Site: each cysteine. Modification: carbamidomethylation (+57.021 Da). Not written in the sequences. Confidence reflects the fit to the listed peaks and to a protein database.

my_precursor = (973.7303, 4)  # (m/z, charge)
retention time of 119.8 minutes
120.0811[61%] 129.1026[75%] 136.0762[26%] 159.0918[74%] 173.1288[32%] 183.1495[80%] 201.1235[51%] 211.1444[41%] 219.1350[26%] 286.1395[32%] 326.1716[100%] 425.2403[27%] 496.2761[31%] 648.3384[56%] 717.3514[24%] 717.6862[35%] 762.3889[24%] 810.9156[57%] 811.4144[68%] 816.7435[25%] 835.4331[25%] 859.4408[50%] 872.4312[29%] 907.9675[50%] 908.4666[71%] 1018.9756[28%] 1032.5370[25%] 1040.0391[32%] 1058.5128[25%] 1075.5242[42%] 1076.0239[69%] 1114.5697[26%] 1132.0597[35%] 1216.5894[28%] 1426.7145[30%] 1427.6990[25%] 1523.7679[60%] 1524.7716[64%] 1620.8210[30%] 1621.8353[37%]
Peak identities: 120.0811 is imm. F; 159.0918 is imm. W; 201.1235 is y2-H2O; 219.1350 is y2; 717.3514 is b19 3+; 717.6862 is b19 3+ isotope; 1018.9756 is b18 2+; 1075.5242 is b19 2+; 1076.0239 is b19 2+ isotope; 1132.0597 is b20 2+; 1427.6990 is y14; 1621.8353 is y31-H2O 2+
Rank 1: DSWKDASGWSFIAQQKSNLITTMENTKFGGVGTSLS
Confidence: 0.60
Precursor neutral mass: 3890.892 Da

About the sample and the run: Peptides were produced with Asp-N as the protease. Peptides were fragmented with HCD and the spectra were recorded on Orbitrap Exploris 480.